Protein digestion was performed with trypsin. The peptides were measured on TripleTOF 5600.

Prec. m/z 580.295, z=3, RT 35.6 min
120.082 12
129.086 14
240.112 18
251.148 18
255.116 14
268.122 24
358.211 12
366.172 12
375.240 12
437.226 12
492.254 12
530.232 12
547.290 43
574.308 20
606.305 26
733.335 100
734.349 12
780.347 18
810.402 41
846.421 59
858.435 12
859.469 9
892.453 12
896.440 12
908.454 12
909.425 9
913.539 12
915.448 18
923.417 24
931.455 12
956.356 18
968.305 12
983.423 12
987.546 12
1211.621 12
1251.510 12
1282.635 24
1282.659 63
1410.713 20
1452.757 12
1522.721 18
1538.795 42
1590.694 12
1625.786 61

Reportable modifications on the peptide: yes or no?
No, none to report.

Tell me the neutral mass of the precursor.
First m/z − 1.00728, then × 3: 1737.863 Da.

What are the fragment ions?
733.335 [y7], 1625.786 [y16], 846.421 [y8], 547.290 [y5], 1538.795 [y15], 606.305 [y11++], 1282.635 [y12], 1410.713 [y13], 358.211 [y3-NH3], 375.240 [y3], 492.254 [y9++], 1211.621 [y11]

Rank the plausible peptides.
LSGAQADLHIGEGDSIR (99%)

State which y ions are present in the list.
y3, y5, y7, y8, y9, y11, y12, y13, y15 and y16.

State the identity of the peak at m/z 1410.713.
The m/z 1410.713 peak is y13, meaning the last 13 residues (QADLHIGEGDSIR), charge 1+.